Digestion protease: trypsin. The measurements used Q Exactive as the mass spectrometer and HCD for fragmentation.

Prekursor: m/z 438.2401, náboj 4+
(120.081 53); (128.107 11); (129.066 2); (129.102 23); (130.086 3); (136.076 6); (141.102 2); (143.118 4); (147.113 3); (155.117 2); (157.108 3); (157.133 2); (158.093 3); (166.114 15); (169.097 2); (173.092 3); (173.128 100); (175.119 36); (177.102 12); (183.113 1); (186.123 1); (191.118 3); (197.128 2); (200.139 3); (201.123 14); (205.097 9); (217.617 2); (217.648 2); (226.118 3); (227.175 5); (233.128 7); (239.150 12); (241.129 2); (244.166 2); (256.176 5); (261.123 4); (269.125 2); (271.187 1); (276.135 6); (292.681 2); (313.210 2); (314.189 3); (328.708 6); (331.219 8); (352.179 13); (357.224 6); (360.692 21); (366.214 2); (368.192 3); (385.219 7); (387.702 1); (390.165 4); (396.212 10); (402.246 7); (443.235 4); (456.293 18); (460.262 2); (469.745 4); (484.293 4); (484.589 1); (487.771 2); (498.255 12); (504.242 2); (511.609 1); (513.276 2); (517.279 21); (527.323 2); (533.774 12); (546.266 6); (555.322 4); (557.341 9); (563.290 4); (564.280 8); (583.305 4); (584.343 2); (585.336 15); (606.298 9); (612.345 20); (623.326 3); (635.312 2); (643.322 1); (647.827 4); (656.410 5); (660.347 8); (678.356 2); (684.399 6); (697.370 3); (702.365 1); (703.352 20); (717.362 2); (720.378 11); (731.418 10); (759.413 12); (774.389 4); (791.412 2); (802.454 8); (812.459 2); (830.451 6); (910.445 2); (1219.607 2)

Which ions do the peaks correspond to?
175.119 y1
331.219 y2
166.114 y2²⁺
460.262 y3
623.326 y4
720.378 y5
360.692 y5²⁺
791.412 y6
396.212 y6²⁺
469.745 y7²⁺
498.255 y8²⁺
533.774 y9²⁺
583.305 y10²⁺
647.827 y11²⁺
517.279 y13³⁺
201.123 b2
456.293 b4
585.336 b5
684.399 b6
812.459 b8
157.108 y1-H2O
158.093 y1-NH3
313.210 y2-H2O
443.235 y3-NH3
606.298 y4-NH3
702.365 y5-H2O
703.352 y5-NH3
352.179 y5-NH3²⁺
774.389 y6-NH3
387.702 y6-NH3²⁺
717.362 y12-NH3²⁺
183.113 b2-H2O
173.128 a2
557.341 a5
656.410 a6
129.066 int(AG)
141.102 int(AP-CO)
169.097 int(AP)
177.102 int(GF-CO)
205.097 int(GF)
233.128 int(PY-CO)
256.176 int(VR)
261.123 int(PY)
276.135 int(AGF)
385.219 int(VRE)
390.165 int(PYE)
546.266 int(PYER)
120.081 imm(F)
136.076 imm(Y)

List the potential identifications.
SIVREVAGFAPYERR (almost certain)

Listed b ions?
b2, b4, b5, b6 and b8.

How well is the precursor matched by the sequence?
With a calculated m/z of 438.2403, the error comes to -0.5 ppm.

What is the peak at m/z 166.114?
That peak, m/z 166.114, is y2²⁺: the last 2 residues (RR), charge 2+.

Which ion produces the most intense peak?
m/z 173.128 is a2: the first 2 residues (SI), charge 1+, minus CO.